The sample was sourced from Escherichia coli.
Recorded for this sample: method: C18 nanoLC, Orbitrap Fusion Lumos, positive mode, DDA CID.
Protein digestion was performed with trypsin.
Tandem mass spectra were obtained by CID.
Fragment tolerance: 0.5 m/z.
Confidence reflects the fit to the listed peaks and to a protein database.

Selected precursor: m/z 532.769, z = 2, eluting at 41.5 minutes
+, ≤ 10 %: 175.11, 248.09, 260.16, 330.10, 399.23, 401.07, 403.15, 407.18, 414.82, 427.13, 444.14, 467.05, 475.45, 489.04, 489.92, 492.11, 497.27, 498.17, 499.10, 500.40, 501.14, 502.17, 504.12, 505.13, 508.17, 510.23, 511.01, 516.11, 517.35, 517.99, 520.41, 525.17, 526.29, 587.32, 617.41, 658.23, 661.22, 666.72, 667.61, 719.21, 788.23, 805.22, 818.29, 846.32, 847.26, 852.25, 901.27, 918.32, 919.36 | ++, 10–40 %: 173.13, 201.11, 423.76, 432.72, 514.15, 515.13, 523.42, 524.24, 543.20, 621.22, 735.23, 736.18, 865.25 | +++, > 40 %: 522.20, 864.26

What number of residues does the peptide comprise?
The peptide is 9 residues long.

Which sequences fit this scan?
SIENVDM[+15.9949]LK
Confidence: 0.99
Alternatives: none close

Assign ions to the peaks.
a2 = 173.13 | b2 = 201.11 | y2 = 260.16 | b3 = 330.10 | y3 = 407.18 | y7-H2O(2+) = 423.76 | b4-NH3 = 427.13 | y7(2+) = 432.72 | b4 = 444.14 | y8(2+) = 489.04 | y4-H2O = 504.12 | y4-NH3 = 505.13 | y4 = 522.20 | b5 = 543.20 | y5 = 621.22 | b6 = 658.23 | y6 = 735.23 | y6 13C = 736.18 | b7-NH3 = 788.23 | b7 = 805.22 | y7-H2O = 846.32 | y7 = 864.26 | y7 13C = 865.25 | b8-NH3 = 901.27 | b8 = 918.32 | b8 13C = 919.36

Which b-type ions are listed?
b2, b3, b4, b5, b6, b7 and b8.

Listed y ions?
y2, y3, y4, y5, y6, y7 and y8.

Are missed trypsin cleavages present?
The peptide contains none.